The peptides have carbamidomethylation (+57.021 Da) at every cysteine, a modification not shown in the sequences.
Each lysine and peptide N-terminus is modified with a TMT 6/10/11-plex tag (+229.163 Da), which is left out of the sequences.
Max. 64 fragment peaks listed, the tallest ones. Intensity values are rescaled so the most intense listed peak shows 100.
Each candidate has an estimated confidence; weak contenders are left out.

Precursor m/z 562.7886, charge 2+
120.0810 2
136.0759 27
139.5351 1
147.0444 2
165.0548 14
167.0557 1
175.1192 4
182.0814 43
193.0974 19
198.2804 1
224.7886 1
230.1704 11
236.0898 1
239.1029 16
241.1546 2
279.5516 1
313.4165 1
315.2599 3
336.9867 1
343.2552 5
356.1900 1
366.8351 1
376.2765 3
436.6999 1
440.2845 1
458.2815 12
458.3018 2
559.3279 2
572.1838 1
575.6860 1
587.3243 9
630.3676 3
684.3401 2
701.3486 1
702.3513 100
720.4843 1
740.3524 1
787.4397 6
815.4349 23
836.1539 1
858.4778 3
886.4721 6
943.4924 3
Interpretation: LDEDLAGY 99%
Modified residues: only the fixed ones
Chemical formula: C47[13C]4H78N9[15N]O18
Theoretical neutral mass: 1123.5600 Da
Precursor error: +2.3 ppm
Share of listed intensity explained: 79%
Cleavages seen: 7 of 7
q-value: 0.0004
Protein match: 2',3'-cyclic-nucleotide 3'-phosphodiesterase (Cnp, P16330)
Position in protein: 103-110
Taxon: Mus musculus
Observed mass: 1123.563 Da
Ion assignments: 702.35 b4; 182.08 y1; 136.08 immonium Y; 815.43 b5; 239.10 y2; 458.28 b2; 230.17 whole tag; 587.32 b3; 886.47 b6; 787.44 a5; 343.26 b1; 943.49 b7; 315.26 a1; 858.48 a6; 559.33 a3; 684.34 b4-H2O

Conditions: The sample analysed here came from Mus musculus. Sample conditions: material: spinal cord, Triton X-100 insoluble fraction; extract: 0.5% Triton X-100 insoluble fraction. Digestion enzyme: trypsin. MS instrument: Orbitrap Fusion Lumos.